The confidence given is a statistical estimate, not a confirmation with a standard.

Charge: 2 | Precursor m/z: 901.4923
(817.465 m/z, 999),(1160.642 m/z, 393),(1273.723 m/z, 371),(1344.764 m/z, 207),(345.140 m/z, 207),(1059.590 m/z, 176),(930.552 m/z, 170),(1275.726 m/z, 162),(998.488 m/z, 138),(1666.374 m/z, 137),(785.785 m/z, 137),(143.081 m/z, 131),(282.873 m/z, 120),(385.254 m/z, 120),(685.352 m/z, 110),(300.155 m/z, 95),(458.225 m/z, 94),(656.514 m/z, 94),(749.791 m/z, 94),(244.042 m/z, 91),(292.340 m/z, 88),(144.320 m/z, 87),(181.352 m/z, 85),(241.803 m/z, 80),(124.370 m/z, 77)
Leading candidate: AASDIALTELPPTHPIR (99%)
PTMs: none
Elemental formula: C80H132N22O25
Calculated monoisotopic mass: 1800.9734 Da
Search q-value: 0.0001
Source protein: 14-3-3 protein epsilon (LOC115593449, A0A671W001)
Position in protein: 155-171
Protein's organism: Sparus aurata
Order not shown by the fragments: S3-D4, P11-H14, P15-R17
Matched peaks: b2 at 143.08, internal-DIA at 300.16, b4 at 345.14, y3 at 385.25, b5 at 458.23, y7 at 817.47, y8 at 930.55, y9 at 1059.59, y10 at 1160.64, y11 at 1273.72, y12 at 1344.76

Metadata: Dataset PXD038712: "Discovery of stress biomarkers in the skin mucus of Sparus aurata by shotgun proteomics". Material from Sparus aurata was analysed. Experimental condition: material: skin mucus; treatment: hypoxia. Proteins were cut into peptides with trypsin. Tandem mass spectra were obtained on Q Exactive.